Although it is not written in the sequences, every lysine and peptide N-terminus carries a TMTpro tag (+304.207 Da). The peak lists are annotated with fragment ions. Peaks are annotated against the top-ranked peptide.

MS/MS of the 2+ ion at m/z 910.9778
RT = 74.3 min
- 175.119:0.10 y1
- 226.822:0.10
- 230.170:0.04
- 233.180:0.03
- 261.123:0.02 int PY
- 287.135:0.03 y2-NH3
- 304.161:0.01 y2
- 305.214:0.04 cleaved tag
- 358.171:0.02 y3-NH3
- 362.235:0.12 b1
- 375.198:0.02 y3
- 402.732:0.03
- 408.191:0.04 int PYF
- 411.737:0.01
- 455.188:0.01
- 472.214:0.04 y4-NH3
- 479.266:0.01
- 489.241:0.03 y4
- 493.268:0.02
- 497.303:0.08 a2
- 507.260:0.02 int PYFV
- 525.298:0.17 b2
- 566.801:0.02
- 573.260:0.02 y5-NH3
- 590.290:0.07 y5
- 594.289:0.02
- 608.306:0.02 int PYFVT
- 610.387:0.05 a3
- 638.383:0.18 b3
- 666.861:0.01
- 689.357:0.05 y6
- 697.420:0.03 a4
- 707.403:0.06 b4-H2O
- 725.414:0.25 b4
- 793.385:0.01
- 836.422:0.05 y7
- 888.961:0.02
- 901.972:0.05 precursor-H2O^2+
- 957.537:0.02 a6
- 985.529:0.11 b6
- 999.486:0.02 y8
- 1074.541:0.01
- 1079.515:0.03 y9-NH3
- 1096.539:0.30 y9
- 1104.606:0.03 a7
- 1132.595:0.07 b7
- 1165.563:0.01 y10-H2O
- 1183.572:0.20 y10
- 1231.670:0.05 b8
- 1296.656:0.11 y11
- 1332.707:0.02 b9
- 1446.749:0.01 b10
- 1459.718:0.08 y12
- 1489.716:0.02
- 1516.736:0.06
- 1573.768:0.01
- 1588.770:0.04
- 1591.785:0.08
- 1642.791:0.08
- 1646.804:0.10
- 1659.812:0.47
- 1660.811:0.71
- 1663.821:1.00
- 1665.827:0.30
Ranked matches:
#1 GYLSPYFVTNAER - 99%
Mods: only the fixed ones; Molecular formula: C78[13C]7H126N18[15N]2O24; Monoisotopic mass: 1819.9429 Da; Mass error: -1.0 ppm; Backbone bonds with an ion: 12 of 12; Protein: Chaperonin GroEL (groEL, Q6MRI1); Protein's organism: Bdellovibrio bacteriovorus; Measured neutral mass: 1819.941 Da; Order not shown by the fragments: none

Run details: organism=Bdellovibrio bacteriovorus HD100. Sample conditions: strain: HD100 and K-12 MG1655; material: cell pellet; genotype: wild type; medium: Ca/HEPES buffer. Digestion was done with trypsin. Data were collected on Orbitrap Fusion Lumos.